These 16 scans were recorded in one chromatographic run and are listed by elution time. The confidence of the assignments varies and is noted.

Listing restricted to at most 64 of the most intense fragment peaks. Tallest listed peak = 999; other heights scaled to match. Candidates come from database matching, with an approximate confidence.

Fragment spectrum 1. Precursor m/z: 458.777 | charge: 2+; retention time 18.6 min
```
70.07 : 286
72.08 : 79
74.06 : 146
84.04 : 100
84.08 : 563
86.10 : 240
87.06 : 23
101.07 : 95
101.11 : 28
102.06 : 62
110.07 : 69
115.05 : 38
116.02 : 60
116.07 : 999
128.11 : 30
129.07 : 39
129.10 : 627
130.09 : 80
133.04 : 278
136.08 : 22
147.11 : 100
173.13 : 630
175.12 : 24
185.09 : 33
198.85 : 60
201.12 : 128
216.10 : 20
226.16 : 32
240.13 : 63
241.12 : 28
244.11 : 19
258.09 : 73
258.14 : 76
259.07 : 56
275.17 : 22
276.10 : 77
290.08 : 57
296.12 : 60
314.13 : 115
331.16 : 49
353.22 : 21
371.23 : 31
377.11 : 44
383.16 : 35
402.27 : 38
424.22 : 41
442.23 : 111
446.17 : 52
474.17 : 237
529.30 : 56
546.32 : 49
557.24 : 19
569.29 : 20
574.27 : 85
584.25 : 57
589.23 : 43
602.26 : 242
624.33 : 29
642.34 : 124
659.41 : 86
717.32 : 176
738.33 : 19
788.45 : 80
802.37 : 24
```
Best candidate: KEIASLQK
Probability correct: 90%
Fragment ions: 84.04 imm(E-H2O), 84.08 imm(K-NH3), 86.10 imm(L/I), 101.07 imm(Q), 101.11 a1, 102.06 imm(E), 129.10 y1-H2O, 130.09 y1-NH3, 147.11 y1, 240.13 b2-H2O, 241.12 b2-NH3, 258.14 b2, 275.17 y2, 353.22 b3-H2O, 371.23 b3, 529.30 b5, 546.32 y5, 659.41 y6, 788.45 y7

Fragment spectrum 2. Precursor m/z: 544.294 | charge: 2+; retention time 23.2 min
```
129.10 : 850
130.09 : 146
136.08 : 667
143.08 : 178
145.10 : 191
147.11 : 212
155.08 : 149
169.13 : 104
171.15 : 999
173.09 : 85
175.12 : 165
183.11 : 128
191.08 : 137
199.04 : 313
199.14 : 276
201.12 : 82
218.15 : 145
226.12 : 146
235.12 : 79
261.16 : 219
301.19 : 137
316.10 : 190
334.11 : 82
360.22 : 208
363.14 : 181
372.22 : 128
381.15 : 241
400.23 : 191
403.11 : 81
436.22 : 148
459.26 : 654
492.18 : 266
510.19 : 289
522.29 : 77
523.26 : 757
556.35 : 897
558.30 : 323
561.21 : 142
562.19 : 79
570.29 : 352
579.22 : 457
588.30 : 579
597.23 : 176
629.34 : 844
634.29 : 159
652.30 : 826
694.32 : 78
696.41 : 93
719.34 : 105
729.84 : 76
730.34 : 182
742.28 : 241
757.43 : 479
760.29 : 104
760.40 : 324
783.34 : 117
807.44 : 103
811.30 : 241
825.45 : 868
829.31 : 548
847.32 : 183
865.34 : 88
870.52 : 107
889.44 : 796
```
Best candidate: VVEGM(ox)PVVNK
Probability correct: 99%
Fragment ions: 129.10 y1-H2O, 130.09 y1-NH3, 147.11 y1, 171.15 a2, 199.14 b2, 261.16 y2, 316.10 int. EGM(ox)-H2O, 334.11 int. EGM(ox), 360.22 y3, 436.22 y8-H2O 2+, 556.35 y5, 696.41 y7-CH4SO, 760.40 y7, 825.45 y8-CH4SO, 889.44 y8
Likely interfering peptide: ENHESYSMESAM(ox)AK/3 at m/z 543.89, with 218.15 y2, 381.15 b3, 510.19 b4, 523.26 y5, 597.23 b5, 652.30 y6, 760.29 b6, 783.34 y7, 847.32 b7

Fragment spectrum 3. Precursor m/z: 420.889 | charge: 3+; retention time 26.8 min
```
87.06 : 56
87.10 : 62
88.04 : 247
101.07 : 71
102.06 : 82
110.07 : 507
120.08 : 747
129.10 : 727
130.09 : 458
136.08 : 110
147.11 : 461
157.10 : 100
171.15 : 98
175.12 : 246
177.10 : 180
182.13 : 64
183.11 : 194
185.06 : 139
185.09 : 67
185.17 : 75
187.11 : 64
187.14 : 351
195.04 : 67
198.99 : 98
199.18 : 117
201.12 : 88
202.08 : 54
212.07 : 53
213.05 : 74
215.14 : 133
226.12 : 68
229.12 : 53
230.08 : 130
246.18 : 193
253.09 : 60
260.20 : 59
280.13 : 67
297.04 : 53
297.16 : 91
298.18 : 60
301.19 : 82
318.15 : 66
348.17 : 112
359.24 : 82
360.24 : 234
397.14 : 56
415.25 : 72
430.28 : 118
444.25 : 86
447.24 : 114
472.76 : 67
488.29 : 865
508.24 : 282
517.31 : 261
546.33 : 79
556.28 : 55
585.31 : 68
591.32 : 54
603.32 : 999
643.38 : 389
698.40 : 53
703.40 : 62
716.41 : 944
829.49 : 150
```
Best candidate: DNTTIIDGAGKR
Probability correct: 99%
Fragment ions: 87.06 imm(N), 88.04 a1, 175.12 y1, 202.08 a2, 212.07 b2-H2O, 213.05 b2-NH3, 230.08 b2, 360.24 y3, 415.25 y8 2+, 488.29 y5, 585.31 y6-H2O, 603.32 y6, 698.40 y7-H2O, 716.41 y7, 829.49 y8

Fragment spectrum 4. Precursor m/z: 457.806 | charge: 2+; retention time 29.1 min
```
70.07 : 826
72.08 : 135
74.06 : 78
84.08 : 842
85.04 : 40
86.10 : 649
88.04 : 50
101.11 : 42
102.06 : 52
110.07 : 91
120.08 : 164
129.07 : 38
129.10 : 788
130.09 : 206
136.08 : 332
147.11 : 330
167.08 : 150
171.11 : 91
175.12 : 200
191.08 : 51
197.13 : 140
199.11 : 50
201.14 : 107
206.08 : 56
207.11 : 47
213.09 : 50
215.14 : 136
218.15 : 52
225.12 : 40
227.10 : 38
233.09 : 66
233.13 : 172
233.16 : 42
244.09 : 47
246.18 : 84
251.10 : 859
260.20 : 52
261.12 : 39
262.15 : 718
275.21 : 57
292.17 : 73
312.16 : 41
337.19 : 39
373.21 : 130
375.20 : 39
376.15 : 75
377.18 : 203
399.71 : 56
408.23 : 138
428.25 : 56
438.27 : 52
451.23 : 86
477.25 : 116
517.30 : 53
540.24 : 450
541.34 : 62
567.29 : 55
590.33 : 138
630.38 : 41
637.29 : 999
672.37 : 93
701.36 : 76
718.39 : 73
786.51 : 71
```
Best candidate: KSGVIAVLK
Probability correct: 90%
Fragment ions: 72.08 imm(V), 84.08 imm(K-NH3), 86.10 imm(L/I), 101.11 a1, 129.10 y1-H2O, 130.09 y1-NH3, 147.11 y1, 199.11 b2-NH3, 260.20 y2, 786.51 y8
Likely interfering peptide: DYPYDSR/2 at m/z 458.20, with 175.12 y1, 262.15 y2, 376.15 b3, 377.18 y3, 540.24 y4, 637.29 y5

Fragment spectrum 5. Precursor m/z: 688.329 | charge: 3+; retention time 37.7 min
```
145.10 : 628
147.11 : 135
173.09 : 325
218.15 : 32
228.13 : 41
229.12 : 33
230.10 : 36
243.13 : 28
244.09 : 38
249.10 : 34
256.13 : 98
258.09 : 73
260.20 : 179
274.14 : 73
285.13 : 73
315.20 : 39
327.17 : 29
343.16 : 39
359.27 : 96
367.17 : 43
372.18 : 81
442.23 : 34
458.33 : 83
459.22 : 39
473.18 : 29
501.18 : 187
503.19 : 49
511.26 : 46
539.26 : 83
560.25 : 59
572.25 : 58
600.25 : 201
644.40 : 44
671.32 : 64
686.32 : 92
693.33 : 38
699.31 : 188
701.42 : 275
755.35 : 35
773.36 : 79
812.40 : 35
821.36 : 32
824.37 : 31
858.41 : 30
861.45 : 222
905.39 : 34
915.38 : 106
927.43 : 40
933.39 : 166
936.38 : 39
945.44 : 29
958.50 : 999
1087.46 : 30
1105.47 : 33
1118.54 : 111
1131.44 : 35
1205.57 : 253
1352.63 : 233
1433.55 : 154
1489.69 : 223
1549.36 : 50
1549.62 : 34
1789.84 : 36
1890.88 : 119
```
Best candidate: TATATQHFSC(cam)PC(cam)GGEVVLK
Probability correct: 99%
Fragment ions: 145.10 a2, 147.11 y1, 173.09 b2, 229.12 int. EV, 230.10 int. C(cam)P-CO, 244.09 int. GGE, 256.13 b3-H2O, 258.09 int. C(cam)P, 260.20 y2, 274.14 b3, 285.13 int. HF, 327.17 b4-H2O, 343.16 int. GGEV, 359.27 y3, 367.17 int. TQH, 458.33 y4, 501.18 int. PC(cam)GGE, 600.25 int. PC(cam)GGEV, 644.40 y6, 693.33 b7-H2O, 701.42 y7, 858.41 b8, 861.45 y8, 927.43 b9-H2O, 945.44 b9, 958.50 y9, 1087.46 b10-H2O, 1105.47 b10, 1118.54 y10, 1205.57 y11, 1352.63 y12, 1489.69 y13, 1789.84 y16, 1890.88 y17

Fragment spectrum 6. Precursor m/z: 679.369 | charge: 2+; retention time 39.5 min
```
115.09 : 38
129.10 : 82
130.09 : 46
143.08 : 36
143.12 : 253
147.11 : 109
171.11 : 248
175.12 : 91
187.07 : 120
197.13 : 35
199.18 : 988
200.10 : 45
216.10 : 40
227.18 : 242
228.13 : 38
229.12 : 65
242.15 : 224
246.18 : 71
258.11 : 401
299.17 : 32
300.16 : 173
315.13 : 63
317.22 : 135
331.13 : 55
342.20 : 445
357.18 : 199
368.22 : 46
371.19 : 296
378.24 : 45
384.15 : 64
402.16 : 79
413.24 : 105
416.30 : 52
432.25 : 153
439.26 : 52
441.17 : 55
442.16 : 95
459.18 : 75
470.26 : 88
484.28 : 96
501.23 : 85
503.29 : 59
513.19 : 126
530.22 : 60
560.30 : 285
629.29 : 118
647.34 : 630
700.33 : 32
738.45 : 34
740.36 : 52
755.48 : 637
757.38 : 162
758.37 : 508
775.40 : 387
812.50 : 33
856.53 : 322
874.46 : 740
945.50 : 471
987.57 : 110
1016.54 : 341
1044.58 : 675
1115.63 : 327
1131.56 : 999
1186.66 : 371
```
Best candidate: LIDAAVQSGADAVK
Probability correct: 99%
Fragment ions: 115.09 int. AA-CO, 129.10 y1-H2O, 130.09 y1-NH3, 143.08 int. AA, 147.11 y1, 187.07 int. DA, 199.18 a2, 216.10 int. QS, 227.18 b2, 228.13 int. VQ, 229.12 int. ID, 246.18 y2, 258.11 int. DAA, 299.17 int. AVQ, 300.16 int. IDA, 315.13 int. GADA, 317.22 y3, 331.13 int. SGAD, 342.20 b3, 357.18 int. DAAV, 371.19 int. IDAA, 413.24 b4, 432.25 y4, 484.28 b5, 503.29 y5, 560.30 y6, 647.34 y7, 757.38 y8-H2O, 758.37 y8-NH3, 775.40 y8, 874.46 y9, 945.50 y10, 1016.54 y11, 1131.56 y12
Likely interfering peptide: AVAAGMTPLELKR/2 at m/z 678.89, with 171.11 b2, 175.12 y1, 242.15 b3, 416.30 y3, 755.48 y6, 856.53 y7, 987.57 y8, 1044.58 y9, 1115.63 y10, 1186.66 y11

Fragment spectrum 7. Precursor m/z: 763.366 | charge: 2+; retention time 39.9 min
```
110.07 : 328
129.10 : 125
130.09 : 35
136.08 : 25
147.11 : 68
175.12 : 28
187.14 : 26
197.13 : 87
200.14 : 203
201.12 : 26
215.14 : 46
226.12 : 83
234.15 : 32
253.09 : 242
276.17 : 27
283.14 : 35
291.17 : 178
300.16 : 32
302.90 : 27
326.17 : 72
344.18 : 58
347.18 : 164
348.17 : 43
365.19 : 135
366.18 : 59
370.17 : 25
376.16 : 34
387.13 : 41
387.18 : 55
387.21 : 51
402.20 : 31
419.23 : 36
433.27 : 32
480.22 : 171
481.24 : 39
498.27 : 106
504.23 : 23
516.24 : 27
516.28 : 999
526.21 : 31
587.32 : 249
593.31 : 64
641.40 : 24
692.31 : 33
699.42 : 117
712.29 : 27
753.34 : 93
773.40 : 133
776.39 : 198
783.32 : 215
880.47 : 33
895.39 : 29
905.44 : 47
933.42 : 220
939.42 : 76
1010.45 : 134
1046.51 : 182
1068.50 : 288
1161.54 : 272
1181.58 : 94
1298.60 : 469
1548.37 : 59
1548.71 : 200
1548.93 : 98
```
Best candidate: NIHDLC(cam)WAPQGSK
Probability correct: 99%
Fragment ions: 110.07 imm(H), 129.10 y1-H2O, 130.09 y1-NH3, 147.11 y1, 200.14 a2, 226.12 int. PQ, 234.15 y2, 253.09 int. HD, 283.14 int. PQG, 291.17 y3, 347.18 b3-H2O, 348.17 b3-NH3, 365.19 b3, 366.18 int. IHD, 370.17 int. PQGS, 402.20 y4-NH3, 419.23 y4, 480.22 b4, 498.27 y5-H2O, 516.28 y5, 526.21 int. HDLC(cam), 587.32 y6, 593.31 b5, 753.34 b6, 773.40 y7, 933.42 y8, 939.42 b7, 1010.45 b8, 1046.51 y9, 1161.54 y10, 1298.60 y11

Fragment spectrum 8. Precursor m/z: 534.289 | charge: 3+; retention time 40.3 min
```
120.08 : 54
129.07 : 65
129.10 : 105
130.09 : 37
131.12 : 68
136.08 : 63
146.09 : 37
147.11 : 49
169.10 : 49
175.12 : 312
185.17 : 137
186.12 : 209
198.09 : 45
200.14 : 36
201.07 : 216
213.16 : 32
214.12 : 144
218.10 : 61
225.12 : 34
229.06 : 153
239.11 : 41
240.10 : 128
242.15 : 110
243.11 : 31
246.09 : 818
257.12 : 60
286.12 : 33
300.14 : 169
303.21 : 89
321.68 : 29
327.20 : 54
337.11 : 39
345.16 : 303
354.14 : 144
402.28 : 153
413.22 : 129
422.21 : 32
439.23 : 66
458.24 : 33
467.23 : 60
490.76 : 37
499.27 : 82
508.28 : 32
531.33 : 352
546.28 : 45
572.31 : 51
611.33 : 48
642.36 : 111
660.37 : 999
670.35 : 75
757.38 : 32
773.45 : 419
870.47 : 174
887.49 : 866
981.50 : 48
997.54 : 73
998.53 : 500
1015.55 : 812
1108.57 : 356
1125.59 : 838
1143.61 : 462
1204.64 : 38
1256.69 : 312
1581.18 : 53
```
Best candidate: MNVIQQNIEEVKR
Probability correct: 99%
Fragment ions: 175.12 y1, 185.17 int. VI-CO, 186.12 int. NV-CO, 213.16 int. VI, 214.12 int. NV, 218.10 a2, 229.06 b2-NH3, 242.15 int. IQ, 243.11 int. QN, 246.09 b2, 257.12 int. QQ, 303.21 y2, 321.68 y5-H2O 2+, 327.20 int. NVI, 345.16 b3, 402.28 y3, 458.24 b4, 499.27 y8-H2O 2+, 508.28 y8 2+, 531.33 y4, 572.31 y9 2+, 642.36 y5-H2O, 660.37 y5, 773.45 y6, 870.47 y7-NH3, 887.49 y7, 997.54 y8-H2O, 998.53 y8-NH3, 1015.55 y8, 1143.61 y9, 1256.69 y10

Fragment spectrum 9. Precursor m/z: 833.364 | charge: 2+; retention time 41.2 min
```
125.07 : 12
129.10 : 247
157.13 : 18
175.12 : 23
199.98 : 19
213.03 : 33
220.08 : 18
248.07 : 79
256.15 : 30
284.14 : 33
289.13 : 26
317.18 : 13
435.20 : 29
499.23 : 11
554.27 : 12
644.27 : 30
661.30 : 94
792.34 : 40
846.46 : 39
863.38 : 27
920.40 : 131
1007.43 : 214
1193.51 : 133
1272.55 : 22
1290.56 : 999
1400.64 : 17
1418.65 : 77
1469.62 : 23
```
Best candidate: SC(cam)KPWSGAMPEMER
Probability correct: 99%
Fragment ions: 175.12 y1, 220.08 a2, 248.07 b2, 256.15 int. PW-CO, 284.14 int. PW, 289.13 int. C(cam)K, 435.20 y3, 499.23 int. PWSGA, 644.27 y5-NH3, 661.30 y5, 792.34 y6, 863.38 y7, 920.40 y8, 1007.43 y9, 1193.51 y10, 1272.55 y11-H2O, 1290.56 y11, 1400.64 y12-H2O, 1418.65 y12

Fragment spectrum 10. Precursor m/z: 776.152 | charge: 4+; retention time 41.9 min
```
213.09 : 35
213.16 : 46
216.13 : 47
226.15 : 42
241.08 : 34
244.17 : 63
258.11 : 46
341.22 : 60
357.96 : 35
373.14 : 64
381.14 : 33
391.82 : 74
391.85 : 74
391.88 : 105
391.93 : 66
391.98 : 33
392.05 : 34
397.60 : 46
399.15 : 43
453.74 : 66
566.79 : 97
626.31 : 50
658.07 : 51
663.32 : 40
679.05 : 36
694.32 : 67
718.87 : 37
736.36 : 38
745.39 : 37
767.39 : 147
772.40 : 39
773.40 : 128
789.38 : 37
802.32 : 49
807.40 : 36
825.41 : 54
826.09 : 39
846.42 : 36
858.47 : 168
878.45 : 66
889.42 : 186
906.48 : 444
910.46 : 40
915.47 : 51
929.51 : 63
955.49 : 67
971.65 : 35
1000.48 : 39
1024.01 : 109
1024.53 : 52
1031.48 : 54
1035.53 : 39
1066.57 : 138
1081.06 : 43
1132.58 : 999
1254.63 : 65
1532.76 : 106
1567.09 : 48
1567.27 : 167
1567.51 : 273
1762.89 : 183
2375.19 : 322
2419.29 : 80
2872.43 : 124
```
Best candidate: LVQETGVSQIHFAALC(cam)SKPEPSVQHNPK
Probability correct: 90%
Fragment ions: 213.16 b2, 216.13 int. SK, 226.15 y2-H2O, 244.17 y2, 258.11 int. QE, 341.22 b3, 453.74 y8 2+, 566.79 y10 2+, 663.32 int. PSVQHN, 906.48 y8, 915.47 b25 3+, 955.49 y17 2+, 1024.01 y18 2+, 1035.53 y9, 1132.58 y10, 1762.89 y16, 2375.19 y21, 2872.43 y26-NH3

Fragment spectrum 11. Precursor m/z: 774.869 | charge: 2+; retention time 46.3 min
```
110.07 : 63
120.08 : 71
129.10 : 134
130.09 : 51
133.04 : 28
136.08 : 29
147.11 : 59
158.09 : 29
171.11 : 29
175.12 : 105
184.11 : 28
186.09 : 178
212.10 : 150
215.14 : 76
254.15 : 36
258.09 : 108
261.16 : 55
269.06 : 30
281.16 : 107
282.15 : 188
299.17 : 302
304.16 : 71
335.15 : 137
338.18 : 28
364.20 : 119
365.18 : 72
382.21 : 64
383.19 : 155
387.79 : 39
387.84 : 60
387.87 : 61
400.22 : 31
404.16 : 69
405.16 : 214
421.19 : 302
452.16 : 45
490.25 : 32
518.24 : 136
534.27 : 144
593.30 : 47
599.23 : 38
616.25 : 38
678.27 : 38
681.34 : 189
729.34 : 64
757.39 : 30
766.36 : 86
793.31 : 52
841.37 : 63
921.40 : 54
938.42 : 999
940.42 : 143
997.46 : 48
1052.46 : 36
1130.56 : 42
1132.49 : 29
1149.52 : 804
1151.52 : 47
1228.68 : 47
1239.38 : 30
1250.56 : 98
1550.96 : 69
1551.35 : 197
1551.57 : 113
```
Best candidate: QGLTPNPC(cam)FIC(cam)NK
Probability correct: 99%
Fragment ions: 120.08 imm(F), 129.10 y1-H2O, 130.09 y1-NH3, 133.04 imm(C(cam)), 147.11 y1, 158.09 a2, 171.11 int. GL, 184.11 int. PN-CO, 186.09 b2, 212.10 int. PN, 215.14 int. LT, 258.09 int. PC(cam), 261.16 y2, 281.16 b3-H2O, 282.15 b3-NH3, 299.17 b3, 382.21 b4-H2O, 383.19 b4-NH3, 400.22 b4, 404.16 y3-NH3, 405.16 int. PC(cam)F, 421.19 y3, 518.24 int. PC(cam)FI, 534.27 y4, 593.30 b6-H2O, 616.25 int. PNPC(cam)F, 678.27 int. PC(cam)FIC(cam), 681.34 y5, 729.34 int. PNPC(cam)FI, 766.36 p-NH3 2+, 841.37 y6, 921.40 y7-NH3, 938.42 y7, 997.46 b9-H2O, 1052.46 y8, 1132.49 y9-NH3, 1149.52 y9, 1250.56 y10

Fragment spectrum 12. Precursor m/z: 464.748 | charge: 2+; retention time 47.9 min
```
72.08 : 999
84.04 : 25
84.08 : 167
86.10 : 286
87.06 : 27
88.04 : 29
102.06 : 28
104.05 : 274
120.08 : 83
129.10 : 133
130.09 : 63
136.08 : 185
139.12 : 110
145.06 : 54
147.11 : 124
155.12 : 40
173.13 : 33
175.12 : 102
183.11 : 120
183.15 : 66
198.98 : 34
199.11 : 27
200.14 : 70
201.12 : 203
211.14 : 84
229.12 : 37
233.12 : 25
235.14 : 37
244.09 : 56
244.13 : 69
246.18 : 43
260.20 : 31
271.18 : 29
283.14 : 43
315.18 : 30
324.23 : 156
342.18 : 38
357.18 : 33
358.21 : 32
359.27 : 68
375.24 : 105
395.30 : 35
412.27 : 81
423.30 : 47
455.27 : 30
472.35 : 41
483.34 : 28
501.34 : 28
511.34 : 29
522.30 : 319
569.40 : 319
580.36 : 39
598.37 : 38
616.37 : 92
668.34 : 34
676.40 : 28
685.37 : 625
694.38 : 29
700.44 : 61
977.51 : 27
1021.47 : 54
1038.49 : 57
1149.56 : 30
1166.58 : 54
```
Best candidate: SGVYFSLR
Probability correct: 99%
Fragment ions: 72.08 imm(V), 86.10 imm(L/I), 120.08 imm(F), 136.08 imm(Y), 145.06 b2, 173.13 int. SL-CO, 175.12 y1, 183.11 int. SL-H2O, 201.12 int. SL, 244.13 b3, 271.18 y2-NH3, 358.21 y3-NH3, 375.24 y3, 522.30 y4, 668.34 y5-NH3, 685.37 y5

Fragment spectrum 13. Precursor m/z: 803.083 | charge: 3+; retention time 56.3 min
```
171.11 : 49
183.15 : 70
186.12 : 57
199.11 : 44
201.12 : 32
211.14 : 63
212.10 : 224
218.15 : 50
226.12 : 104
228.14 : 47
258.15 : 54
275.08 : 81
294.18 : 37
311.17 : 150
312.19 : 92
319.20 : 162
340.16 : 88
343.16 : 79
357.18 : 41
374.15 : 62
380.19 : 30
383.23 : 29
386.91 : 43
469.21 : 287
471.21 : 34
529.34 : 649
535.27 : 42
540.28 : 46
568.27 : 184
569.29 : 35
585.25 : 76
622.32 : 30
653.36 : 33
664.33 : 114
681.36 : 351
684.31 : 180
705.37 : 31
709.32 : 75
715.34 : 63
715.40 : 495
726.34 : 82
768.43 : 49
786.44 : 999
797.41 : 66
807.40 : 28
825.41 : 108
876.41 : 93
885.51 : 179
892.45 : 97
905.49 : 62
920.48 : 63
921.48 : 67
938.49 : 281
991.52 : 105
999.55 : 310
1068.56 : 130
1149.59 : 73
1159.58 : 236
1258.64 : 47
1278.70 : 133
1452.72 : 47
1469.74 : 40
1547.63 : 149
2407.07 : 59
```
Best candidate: TGVPQNEVLPNVC(cam)NVAGEPLTAK
Probability correct: 99%
Fragment ions: 171.11 int. VA, 183.15 int. LP-CO, 201.12 y2-NH3, 211.14 int. LP, 212.10 int. PN, 218.15 y2, 226.12 int. PQ, 228.14 int. VAG, 258.15 b3, 275.08 int. C(cam)N, 294.18 int. PLT-H2O, 311.17 int. PNV, 312.19 int. PLT, 319.20 y3, 340.16 int. PQN, 343.16 int. NEV, 357.18 int. VAGE, 374.15 int. NVC(cam), 383.23 int. PLTA, 469.21 int. PQNE, 471.21 int. PNVC(cam), 529.34 y5, 568.27 int. PQNEV, 585.25 int. PNVC(cam)N, 681.36 int. PQNEVL, 684.31 int. PNVC(cam)NV, 709.32 b7-NH3, 715.40 y7, 726.34 b7, 768.43 y8-H2O, 786.44 y8, 797.41 p-NH3 3+, 807.40 b8-H2O, 825.41 b8, 885.51 y9, 920.48 b9-H2O, 938.49 b9, 999.55 y10, 1149.59 b11, 1159.58 y11, 1258.64 y12, 1452.72 y14-NH3, 1469.74 y14

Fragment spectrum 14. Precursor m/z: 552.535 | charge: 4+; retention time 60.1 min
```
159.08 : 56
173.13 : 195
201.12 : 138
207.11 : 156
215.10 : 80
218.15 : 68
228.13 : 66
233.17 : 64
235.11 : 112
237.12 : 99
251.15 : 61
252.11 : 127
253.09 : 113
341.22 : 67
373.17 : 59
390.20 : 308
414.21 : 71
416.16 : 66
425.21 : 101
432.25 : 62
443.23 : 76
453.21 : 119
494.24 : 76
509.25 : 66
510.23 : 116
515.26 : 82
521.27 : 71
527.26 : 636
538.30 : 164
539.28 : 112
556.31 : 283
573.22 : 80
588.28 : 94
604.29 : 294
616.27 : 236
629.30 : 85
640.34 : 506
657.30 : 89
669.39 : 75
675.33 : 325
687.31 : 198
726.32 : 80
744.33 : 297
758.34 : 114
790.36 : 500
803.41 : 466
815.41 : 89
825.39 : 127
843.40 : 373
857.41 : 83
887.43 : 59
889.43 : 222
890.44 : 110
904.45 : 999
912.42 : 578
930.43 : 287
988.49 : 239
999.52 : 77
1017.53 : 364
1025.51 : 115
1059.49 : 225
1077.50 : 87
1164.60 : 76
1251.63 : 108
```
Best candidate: ISIDHYAGVSFLTYLHNEK
Probability correct: 99%
Fragment ions: 173.13 a2, 201.12 b2, 228.13 int. AGV, 373.17 y3-NH3, 390.20 y3, 414.21 int. YLH, 416.16 int. DHY, 453.21 int. SIDH, 494.24 int. LHNE, 509.25 y4-H2O, 510.23 y4-NH3, 515.26 int. TYLH, 527.26 y4, 640.34 y5, 803.41 y6, 857.41 b8, 887.43 y7-NH3, 904.45 y7, 999.52 y8-H2O, 1017.53 y8, 1025.51 b10-H2O, 1164.60 y9, 1251.63 y10
Likely interfering peptide: SAGINLIVVDAGDDVAK/3 at m/z 552.97, with 159.08 b2, 218.15 y2, 432.25 y4, 443.23 b5, 556.31 b6, 604.29 y6, 669.39 b7, 675.33 y7, 790.36 y8, 889.43 y9, 988.49 y10

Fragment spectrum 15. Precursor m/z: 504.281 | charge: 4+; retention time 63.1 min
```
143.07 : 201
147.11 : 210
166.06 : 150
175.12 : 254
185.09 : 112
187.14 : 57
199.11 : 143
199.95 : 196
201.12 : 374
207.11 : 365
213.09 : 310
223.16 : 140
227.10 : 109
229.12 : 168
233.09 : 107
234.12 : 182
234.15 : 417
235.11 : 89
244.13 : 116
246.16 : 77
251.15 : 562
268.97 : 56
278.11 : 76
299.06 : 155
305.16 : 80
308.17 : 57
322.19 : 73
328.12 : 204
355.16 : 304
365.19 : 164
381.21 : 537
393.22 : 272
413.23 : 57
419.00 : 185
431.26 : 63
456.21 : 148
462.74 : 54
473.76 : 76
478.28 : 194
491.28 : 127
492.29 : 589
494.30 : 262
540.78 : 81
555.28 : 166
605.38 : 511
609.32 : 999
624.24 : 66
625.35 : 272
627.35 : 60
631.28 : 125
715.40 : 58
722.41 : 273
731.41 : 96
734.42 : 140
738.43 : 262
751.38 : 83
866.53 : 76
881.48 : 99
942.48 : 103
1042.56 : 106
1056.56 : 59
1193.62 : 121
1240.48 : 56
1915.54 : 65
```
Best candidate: LHGGIFIKDPDVIDIFSK
Probability correct: 99%
Fragment ions: 147.11 y1, 185.09 int. DP-CO, 201.12 int. ID-CO, 207.11 int. FS-CO, 213.09 int. DP, 223.16 a2, 229.12 int. ID, 234.15 y2, 235.11 int. FS, 244.13 int. KD, 251.15 b2, 308.17 b3, 328.12 int. DPD, 365.19 b4, 381.21 y3, 456.21 int. KDPD, 478.28 b5, 491.28 b9 2+, 494.30 y4, 609.32 y5, 625.35 b6, 722.41 y6, 738.43 b7, 866.53 b8, 1193.62 b11
Likely interfering peptide: YNPEQFEIVAFR/3 at m/z 504.92, with 175.12 y1, 278.11 b2, 322.19 y2, 393.22 y3, 492.29 y4, 605.38 y5, 734.42 y6

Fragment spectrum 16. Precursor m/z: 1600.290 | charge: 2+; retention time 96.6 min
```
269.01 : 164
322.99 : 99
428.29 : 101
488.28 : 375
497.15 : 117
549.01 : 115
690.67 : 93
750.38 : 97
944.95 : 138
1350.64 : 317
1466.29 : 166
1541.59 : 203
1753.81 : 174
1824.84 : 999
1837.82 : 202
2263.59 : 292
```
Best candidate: VIFDMTGVTALNIASAMNGEELATFDELAR
Probability correct: 60%
Also possible: none of these, probability 40%
Fragment ions: 488.28 y4, 750.38 y6, 1753.81 y16, 1824.84 y17

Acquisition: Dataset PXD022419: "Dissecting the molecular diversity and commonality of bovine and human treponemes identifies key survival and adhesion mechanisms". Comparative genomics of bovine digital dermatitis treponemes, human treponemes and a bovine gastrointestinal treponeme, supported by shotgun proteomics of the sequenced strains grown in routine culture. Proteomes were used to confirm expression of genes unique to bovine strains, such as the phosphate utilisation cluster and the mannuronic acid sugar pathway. The sample: organism: Treponema phagedenis; material: cell pellet. Proteolysis was carried out with trypsin. The measurements were made on Q Exactive.